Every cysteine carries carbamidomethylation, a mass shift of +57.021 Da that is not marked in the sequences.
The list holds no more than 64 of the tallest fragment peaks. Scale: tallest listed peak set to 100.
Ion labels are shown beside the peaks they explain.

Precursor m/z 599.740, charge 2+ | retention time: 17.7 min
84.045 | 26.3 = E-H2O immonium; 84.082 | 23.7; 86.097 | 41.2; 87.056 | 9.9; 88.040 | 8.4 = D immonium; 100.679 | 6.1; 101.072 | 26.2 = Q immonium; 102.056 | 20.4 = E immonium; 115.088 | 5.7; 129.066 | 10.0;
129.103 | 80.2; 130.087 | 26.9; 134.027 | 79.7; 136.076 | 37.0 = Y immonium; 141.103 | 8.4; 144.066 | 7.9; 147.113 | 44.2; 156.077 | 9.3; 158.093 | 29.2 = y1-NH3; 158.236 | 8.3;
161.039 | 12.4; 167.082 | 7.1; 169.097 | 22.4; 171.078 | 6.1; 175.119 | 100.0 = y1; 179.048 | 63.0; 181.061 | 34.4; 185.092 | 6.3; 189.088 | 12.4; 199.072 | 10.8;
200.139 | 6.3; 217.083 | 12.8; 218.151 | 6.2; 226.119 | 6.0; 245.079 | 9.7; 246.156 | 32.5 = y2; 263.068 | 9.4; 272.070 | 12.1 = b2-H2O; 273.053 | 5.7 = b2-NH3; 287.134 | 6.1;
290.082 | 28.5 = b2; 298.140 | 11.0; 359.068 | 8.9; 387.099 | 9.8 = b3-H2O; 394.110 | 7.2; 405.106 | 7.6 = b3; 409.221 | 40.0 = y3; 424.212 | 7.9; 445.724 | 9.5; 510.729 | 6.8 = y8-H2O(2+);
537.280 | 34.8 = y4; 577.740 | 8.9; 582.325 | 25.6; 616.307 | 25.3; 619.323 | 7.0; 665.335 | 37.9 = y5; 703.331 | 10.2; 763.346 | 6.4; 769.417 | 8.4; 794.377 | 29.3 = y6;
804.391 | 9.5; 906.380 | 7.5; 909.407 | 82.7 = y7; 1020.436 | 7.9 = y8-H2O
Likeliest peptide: CQ[+0.9840]DEQQYAR
Confidence: 99%
Modifications: deamidation on Q2 | Monoisotopic mass: 1197.4721 Da | Protein match: Fermitin family homolog 3 (FERMT3, Q86UX7) | Organism: Homo sapiens | Observed mass: 1197.465 Da | Order taken from the database: C1-Q2

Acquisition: Source organism: Homo sapiens. Recorded for this sample: material: erythroid cells differentiated from umbilical cord blood; fraction: SCX fraction 1; method: label-free, Q Exactive. The peptides result from digestion with trypsin. MS/MS fragmentation: HCD.